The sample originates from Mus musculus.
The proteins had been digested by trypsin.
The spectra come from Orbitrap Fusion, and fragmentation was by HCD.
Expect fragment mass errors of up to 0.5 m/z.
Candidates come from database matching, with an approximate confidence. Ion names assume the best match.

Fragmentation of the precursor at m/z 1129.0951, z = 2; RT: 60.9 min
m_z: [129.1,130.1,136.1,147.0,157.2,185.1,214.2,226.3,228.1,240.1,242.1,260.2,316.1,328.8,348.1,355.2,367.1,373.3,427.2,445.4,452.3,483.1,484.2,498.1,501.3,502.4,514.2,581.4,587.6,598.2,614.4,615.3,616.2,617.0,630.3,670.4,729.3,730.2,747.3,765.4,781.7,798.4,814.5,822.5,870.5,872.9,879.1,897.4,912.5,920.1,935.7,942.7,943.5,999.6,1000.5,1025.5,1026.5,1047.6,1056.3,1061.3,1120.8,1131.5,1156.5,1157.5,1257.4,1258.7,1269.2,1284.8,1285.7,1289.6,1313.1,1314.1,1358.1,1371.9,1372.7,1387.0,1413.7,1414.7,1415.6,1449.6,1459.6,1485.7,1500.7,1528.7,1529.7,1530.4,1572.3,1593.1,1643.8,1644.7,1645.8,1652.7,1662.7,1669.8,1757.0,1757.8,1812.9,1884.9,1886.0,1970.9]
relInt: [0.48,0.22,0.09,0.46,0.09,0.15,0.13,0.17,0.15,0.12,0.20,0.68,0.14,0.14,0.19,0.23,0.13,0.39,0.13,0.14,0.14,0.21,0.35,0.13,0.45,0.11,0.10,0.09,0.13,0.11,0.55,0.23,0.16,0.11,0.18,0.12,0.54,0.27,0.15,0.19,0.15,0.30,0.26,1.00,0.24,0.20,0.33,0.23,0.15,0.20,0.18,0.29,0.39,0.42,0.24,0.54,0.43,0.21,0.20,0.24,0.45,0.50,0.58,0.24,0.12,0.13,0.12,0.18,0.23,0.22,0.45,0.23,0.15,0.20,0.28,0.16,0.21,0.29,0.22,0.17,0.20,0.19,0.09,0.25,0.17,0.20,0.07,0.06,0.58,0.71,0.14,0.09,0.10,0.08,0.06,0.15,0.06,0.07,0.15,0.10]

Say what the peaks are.
y1 +K: 147.0
y2 +L: 260.2
y3 +L: 373.3
y4 +Q: 501.3
y5 +I: 614.4
y6 +D: 729.3
y12: 1459.6
b2 +IA: 185.1
b5 +SLE: 514.2
b7 +QR: 798.4
b8 +V: 897.4
b9 +Q: 1025.5
b10 +M: 1156.5
b11 +Q: 1284.8
b12 +E: 1413.7
b13 +D: 1528.7
b14 +D: 1643.8
b14++: 822.5
b15 +I: 1757.0
b15++: 879.1
b16 +Q: 1884.9
b17++ +L: 999.6
y1-H2O: 129.1
y3-H2O: 355.2
b4-H2O: 367.1
a2: 157.2
a13: 1500.7
y4 M+1: 502.4
y5 M+1: 615.3
y6 M+1: 730.2
b9 M+1: 1026.5
b10 M+1: 1157.5
b13 M+1: 1529.7
b14 M+1: 1644.7

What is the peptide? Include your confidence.
IASLEQRVQMQEDDIQLLK (very strong)

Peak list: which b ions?
b2, b5, b7, b8, b9, b10, b11, b12, b13, b14, b15, b16 and b17.

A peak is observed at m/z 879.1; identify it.
Assignment for m/z 879.1: b15++, i.e. the first 15 residues (IASLEQRVQMQEDDI), charge 2+.

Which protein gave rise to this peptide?
Echinoderm microtubule-associated protein-like 1 (Eml1, Q05BC3), residues 38 to 56.

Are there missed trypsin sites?
The sequence shows 1: after R7.